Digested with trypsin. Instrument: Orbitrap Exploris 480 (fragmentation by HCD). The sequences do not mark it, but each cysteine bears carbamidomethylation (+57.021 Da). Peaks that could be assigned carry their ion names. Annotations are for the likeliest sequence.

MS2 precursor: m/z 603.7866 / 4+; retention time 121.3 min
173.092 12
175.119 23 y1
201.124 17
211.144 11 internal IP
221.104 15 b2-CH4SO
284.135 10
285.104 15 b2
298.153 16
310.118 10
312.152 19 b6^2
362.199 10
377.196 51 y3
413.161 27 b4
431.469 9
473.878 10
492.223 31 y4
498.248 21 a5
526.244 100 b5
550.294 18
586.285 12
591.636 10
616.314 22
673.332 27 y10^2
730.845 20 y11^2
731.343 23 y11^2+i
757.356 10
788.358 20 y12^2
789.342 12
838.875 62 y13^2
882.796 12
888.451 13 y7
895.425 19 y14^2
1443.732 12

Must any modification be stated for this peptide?
Modified: yes (oxidation on M1).

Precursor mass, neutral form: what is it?
(m/z − 1.00728) × 4 = 2411.117 Da.

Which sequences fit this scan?
M(+15.99)HAGIPLTDDDRWPWLDAMR
Estimated probability: 0.99